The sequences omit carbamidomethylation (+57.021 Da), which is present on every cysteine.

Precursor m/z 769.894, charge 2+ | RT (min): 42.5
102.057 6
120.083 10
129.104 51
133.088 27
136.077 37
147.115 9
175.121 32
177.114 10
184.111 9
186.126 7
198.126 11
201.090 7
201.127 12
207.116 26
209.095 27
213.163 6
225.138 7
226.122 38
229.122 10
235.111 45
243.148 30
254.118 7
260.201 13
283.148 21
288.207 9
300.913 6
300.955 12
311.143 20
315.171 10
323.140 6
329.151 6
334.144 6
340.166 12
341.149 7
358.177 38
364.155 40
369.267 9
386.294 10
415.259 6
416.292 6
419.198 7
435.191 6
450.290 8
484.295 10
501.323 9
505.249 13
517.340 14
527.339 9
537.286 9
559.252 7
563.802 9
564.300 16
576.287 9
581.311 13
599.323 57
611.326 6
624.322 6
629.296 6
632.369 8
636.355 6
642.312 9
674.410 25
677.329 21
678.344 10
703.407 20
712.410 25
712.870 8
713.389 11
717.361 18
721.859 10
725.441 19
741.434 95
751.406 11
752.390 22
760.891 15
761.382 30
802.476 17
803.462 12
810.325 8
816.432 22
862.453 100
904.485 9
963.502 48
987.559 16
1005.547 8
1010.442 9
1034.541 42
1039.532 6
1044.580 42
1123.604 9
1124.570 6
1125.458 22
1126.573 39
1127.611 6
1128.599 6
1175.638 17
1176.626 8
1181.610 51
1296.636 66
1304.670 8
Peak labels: y1 (175.121), y4 (537.286), y5 (636.355), y7 (862.453), y8 (963.502), y9 (1034.541), y10 (1181.610), y11 (1296.636), y12++ (712.870), b2 (243.148), b3 (358.177), b4 (505.249), b5 (576.287), b6 (677.329), b2-H2O (225.138), b2-NH3 (226.122), b3-H2O (340.166), b3-NH3 (341.149), p-H2O++ (760.891), p-NH3++ (761.382), internal-DFA (334.144), internal-DFAT (435.191), Imm-E (102.057), Imm-F (120.083)
Top candidate: NKDFATPEVNFTR (very high)
Mods: none
Molecular formula: C68H103N19O22
Monoisotopic mass: 1537.7525 Da
Intensity explained: 34%
Bonds covered: 9 of 12
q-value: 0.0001
From protein: Uncharacterized protein (RAK27_13545, A0AAW9K8W5)
Position in protein: 311-323
Neutral mass: 1537.773 Da
Order not shown by the fragments: P7-E8, N10-T12

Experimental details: The sample: material: bacterial cells; medium: meat simulation medium; time: exponential growth phase. Proteins were proteolysed with trypsin. The instrument in this experiment was Q Exactive HF-X; ions were fragmented by HCD.